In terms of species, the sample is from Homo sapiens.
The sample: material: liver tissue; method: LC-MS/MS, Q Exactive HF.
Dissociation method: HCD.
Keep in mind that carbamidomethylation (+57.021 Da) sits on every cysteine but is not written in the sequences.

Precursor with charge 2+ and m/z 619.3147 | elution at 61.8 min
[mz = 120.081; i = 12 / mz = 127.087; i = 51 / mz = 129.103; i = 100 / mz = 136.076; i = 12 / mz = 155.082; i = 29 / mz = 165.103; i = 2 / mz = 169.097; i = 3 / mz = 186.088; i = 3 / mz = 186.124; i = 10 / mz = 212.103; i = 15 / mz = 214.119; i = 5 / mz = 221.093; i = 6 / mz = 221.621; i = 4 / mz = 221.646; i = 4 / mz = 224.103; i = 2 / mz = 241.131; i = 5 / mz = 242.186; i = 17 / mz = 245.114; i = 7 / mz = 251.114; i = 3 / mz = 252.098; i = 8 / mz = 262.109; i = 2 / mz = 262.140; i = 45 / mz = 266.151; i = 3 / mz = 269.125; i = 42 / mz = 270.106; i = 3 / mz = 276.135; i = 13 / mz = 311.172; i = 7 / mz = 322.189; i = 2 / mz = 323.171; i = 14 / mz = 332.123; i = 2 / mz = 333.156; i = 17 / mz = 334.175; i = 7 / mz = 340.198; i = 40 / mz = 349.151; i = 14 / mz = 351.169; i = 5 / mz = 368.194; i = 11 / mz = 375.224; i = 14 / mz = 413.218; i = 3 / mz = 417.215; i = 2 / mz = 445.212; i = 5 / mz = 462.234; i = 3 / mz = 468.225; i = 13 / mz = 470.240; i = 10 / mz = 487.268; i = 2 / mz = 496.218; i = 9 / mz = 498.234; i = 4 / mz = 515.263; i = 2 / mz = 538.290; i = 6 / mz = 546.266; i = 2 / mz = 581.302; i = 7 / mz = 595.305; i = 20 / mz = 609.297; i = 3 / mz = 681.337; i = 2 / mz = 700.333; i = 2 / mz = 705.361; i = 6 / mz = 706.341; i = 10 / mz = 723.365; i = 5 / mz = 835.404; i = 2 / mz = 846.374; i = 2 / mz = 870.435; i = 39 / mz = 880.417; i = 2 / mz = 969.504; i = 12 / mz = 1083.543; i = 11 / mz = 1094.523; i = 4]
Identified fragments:
y2+ 262.140
y3+ 375.224
y4+ 538.290
y5+ 595.305
y6+ 723.365
y7+ 870.435
y8+ 969.504
y9+ 1083.543
b2+ 155.082
b3+ 269.125
b4+ 368.194
b5+ 515.263
b7+ 700.333
y2-NH3+ 245.114
y6-H2O+ 705.361
y6-NH3+ 706.341
b3-H2O+ 251.114
b3-NH3+ 252.098
b4-NH3+ 351.169
b5-NH3+ 498.234
b8-NH3+ 846.374
a2+ 127.087
a3+ 241.131
a4+ 340.198
a5+ 487.268
int(QG) 186.088
int(NV-CO) 186.124
int(PN) 212.103
int(NV) 214.119
int(GY) 221.093
int(LK) 242.186
int(FQ) 276.135
int(PNV) 311.172
int(FQG) 333.156
int(GYL) 334.175
int(QGY) 349.151
int(QGYL) 462.234
int(FQGY) 496.218
Imm-F 120.081
Imm-Y 136.076
First choice: GPNVFQGYLKD
Match probability: 99%
Close rivals: none in contention
Mods: none
Elemental formula: C57H84N14O17
Precursor mass error: +0.8 ppm
Intensity explained: 73%
Backbone bonds with an ion: 8 of 10
Protein: Long-chain-fatty-acid--CoA ligase 1 (ACSL1, P33121)
Taxon: Homo sapiens
Observed mass: 1236.615 Da